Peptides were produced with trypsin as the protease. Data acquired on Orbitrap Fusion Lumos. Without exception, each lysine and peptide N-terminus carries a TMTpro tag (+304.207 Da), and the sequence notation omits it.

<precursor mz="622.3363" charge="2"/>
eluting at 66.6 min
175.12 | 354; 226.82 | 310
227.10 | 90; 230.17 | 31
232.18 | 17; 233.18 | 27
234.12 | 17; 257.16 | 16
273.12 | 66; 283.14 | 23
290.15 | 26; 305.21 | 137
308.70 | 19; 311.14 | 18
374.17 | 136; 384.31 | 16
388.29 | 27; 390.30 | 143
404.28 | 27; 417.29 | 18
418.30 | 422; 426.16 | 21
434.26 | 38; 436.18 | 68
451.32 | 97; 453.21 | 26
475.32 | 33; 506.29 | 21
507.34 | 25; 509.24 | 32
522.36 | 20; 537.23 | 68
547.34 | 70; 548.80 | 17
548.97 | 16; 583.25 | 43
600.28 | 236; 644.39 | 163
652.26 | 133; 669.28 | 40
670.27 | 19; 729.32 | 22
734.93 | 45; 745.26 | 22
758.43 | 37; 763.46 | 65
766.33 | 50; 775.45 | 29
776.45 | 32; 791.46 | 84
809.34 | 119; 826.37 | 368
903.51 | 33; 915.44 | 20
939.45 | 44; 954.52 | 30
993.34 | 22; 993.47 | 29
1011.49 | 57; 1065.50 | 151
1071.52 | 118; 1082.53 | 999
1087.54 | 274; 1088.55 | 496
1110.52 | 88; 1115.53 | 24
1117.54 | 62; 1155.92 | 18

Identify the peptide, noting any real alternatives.
LPEFYDR
Reliability: very strong, 99%
Could also be: none

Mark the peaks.
175.12 (y1) | 273.12 (y2-17) | 290.15 (y2) | 305.21 (cleaved tag) | 374.17 (internal-PEF) | 390.30 (a1) | 418.30 (b1) | 426.16 (internal-FYD) | 436.18 (y3-17) | 453.21 (y3) | 537.23 (internal-PEFY) | 583.25 (y4-17) | 600.28 (y4) | 644.39 (b3) | 652.26 (internal-PEFYD) | 729.32 (y5) | 763.46 (a4) | 791.46 (b4) | 809.34 (y6-17) | 826.37 (y6) | 954.52 (b5)